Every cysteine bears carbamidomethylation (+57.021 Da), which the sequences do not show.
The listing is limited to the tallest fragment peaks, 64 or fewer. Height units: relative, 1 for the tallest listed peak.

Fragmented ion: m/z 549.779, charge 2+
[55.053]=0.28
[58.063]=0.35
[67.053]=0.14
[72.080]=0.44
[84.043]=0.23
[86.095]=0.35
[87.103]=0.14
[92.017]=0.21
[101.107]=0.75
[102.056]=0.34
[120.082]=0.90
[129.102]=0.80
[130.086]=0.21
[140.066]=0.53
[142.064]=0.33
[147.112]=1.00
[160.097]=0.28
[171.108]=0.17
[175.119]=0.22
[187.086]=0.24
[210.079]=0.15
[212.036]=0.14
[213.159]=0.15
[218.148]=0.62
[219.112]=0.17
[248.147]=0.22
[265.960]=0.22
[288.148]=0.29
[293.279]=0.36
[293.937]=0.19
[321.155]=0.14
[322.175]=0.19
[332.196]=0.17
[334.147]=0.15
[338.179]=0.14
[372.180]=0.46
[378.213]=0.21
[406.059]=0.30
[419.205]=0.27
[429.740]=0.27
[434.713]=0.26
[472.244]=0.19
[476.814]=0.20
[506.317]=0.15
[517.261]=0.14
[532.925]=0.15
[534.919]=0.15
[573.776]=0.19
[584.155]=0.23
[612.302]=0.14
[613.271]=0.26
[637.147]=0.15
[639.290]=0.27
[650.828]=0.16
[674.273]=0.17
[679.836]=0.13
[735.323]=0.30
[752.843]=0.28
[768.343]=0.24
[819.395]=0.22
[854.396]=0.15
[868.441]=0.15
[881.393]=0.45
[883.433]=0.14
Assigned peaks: 147.112 (y1), 218.148 (y2), 419.205 (b3), 881.393 (b6), 129.102 (y1-H2O), 130.086 (y1-NH3), 101.107 (imm K), 102.056 (imm E), 120.082 (imm F)
Top hit: RFDEWFAK, 75%

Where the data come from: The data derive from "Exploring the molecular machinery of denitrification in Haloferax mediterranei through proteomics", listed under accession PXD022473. The sample is from Haloferax mediterranei ATCC 33500. The protein sample was treated with trypsin for digestion. Method used for fragmentation: CID.